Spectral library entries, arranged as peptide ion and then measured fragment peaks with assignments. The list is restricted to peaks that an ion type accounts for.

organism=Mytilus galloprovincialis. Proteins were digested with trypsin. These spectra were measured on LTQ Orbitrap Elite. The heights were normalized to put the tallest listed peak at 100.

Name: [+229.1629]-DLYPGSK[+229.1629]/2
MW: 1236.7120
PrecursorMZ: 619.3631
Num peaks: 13
136.076 5 immonium Y
230.170 41 cleaved tag
345.197 51 b1
376.275 11 y1
430.287 17 a2
458.281 43 b2
463.308 7 y2
520.330 8 y3
593.349 22 a3
617.382 100 y4
621.344 40 b3
780.446 22 y5
893.526 7 y6
Match confidence: confident

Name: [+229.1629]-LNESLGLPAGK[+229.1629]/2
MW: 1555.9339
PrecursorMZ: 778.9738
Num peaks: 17
230.171 100 cleaved tag
315.259 13 a1
343.255 14 b1
376.277 19 y1
433.299 16 y2
558.343 11 a3
586.343 24 b3
601.387 94 y4
655.366 7 b4-H2O
673.371 26 b4
714.473 18 y5
771.496 13 y6
786.455 15 b5
843.477 63 b6
928.568 16 a7
956.562 45 b7
971.613 15 y8
Match confidence: confident

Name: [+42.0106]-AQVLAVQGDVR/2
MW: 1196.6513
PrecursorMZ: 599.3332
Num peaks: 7
101.071 50 immonium Q
114.055 38 b1
175.119 23 y1
242.113 100 b2
274.188 50 y2
744.395 58 y7
857.483 90 y8
Match confidence: confident

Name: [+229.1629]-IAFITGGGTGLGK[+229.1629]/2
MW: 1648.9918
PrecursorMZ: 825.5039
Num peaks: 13
120.081 16 immonium F
230.170 100 cleaved tag
315.260 23 a1
343.254 31 b1
414.291 33 b2
433.299 19 y2
533.365 12 a3
561.361 46 b3
674.445 17 b4
775.493 14 b5
875.514 29 y8
976.556 59 y9
1047.593 13 b9
Match confidence: confident

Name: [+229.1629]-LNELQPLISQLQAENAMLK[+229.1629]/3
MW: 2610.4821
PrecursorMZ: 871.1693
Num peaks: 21
183.150 4 int(PL-CO)
211.144 6 int(PL)
216.098 9 int(SQ)
230.171 8 cleaved tag
329.185 3 int(ISQ)
376.277 10 y1
489.361 11 y2
558.345 4 a3
586.341 23 b3
614.857 3 y9-H2O++
620.398 9 y3
691.438 11 y4
699.425 29 b4
799.487 6 a5
827.482 100 b5
934.514 5 y6
1005.555 13 y7
1037.615 34 b7
1133.615 8 y8
1150.705 10 b8
1219.719 5 b9-H2O
Match confidence: confident

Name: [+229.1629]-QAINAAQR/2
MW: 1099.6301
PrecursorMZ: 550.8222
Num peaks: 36
101.071 12 immonium Q
112.087 9 immonium R-NH3
158.092 18 y1-NH3
175.119 69 y1
230.170 69 cleaved tag
257.125 7 int(NAA)
271.140 6 int(AAQ)
286.151 29 y2-NH3
299.171 13 int(AIN)
303.177 8 y2
330.234 29 a1
357.189 11 y3-NH3
358.229 45 b1
370.209 12 int(AINA)
374.214 8 y3
385.183 3 int(NAAQ)
401.271 8 a2
428.226 4 y4-NH3
429.266 72 b2
514.357 10 a3
542.271 17 y5-NH3
542.315 3 p-NH3++
542.350 56 b3
559.296 22 y5
628.398 6 a4
639.366 4 b4-NH3
656.394 100 b4
672.377 22 y6
699.435 14 a5
710.404 5 b5-NH3
727.430 80 b5
743.416 62 y7
770.471 7 a6
781.440 6 b6-NH3
798.467 40 b6
1100.639 40 p
Match confidence: confident